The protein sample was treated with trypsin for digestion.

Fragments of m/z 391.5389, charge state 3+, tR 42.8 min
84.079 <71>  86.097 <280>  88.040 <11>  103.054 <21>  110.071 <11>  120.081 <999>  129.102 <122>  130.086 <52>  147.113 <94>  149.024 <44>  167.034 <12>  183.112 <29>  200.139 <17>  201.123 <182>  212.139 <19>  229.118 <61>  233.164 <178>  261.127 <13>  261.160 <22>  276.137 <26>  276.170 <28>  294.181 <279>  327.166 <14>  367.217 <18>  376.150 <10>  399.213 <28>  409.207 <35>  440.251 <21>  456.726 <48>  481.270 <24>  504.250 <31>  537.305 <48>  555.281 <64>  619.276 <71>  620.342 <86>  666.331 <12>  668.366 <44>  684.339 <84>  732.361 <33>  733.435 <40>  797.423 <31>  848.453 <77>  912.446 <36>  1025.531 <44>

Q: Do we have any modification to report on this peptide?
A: Yes. Modification list: oxidation on M5.

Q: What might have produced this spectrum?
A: FLDIM[Oxidation]KDFK 99%

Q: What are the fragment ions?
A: {"y1": 147.113, "y2": 294.181, "y3": 409.207, "y4": 537.305, "y5": 684.339, "y6": 797.423, "y6++": 399.213, "y7": 912.446, "y7++": 456.726, "y8": 1025.531, "b2": 261.160, "y1-H2O": 129.102, "y1-NH3": 130.086, "y2-H2O": 276.170, "y5-CH4SO": 620.342, "y5-H2O": 666.331, "y6-CH4SO++": 367.217, "y7-CH4SO": 848.453, "a2": 233.164, "internal-LD-CO": 201.123, "internal-LD": 229.118, "internal-IM[Oxidation]": 261.127, "internal-M[Oxidation]K": 276.137, "internal-DIM[Oxidation]": 376.150, "internal-DIM[Oxidation]K": 504.250, "imm L/I": 86.097, "imm D": 88.040, "imm F": 120.081}

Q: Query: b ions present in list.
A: b2.

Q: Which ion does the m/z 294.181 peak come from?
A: m/z 294.181 corresponds to y2, i.e. the last 2 residues (FK), charge 1+.